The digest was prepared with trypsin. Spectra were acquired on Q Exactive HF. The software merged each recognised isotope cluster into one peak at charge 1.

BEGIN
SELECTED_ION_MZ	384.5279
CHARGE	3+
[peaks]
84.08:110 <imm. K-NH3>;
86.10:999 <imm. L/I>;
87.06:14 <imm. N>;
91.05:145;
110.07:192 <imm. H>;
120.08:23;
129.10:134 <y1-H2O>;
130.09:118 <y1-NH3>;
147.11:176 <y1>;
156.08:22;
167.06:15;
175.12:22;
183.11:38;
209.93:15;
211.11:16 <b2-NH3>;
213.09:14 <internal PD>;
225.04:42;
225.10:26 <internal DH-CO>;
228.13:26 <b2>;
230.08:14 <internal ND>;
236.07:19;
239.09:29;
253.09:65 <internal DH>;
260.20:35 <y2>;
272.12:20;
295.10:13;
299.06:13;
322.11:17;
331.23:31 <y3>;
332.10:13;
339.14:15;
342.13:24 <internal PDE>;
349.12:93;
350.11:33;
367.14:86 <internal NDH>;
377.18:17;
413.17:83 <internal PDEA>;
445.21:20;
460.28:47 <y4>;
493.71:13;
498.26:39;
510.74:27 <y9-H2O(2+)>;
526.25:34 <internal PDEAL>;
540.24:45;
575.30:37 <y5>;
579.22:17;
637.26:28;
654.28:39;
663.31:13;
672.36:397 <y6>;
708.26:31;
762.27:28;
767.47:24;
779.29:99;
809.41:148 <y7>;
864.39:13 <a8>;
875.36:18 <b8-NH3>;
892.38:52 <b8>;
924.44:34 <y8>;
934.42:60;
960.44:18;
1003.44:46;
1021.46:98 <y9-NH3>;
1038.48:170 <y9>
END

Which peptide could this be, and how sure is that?
INDHPDEALK (confident)

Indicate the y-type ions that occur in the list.
y1, y2, y3, y4, y5, y6, y7, y8 and y9.

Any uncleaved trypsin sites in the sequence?
Count: 0.

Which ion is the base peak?
m/z 86.10 corresponds to imm. L/I, i.e. the immonium ion of leucine or isoleucine.

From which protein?
ABC uptake transporter, substrate-binding protein (NVIE_024150, A0A060HND3), residues 277 to 286.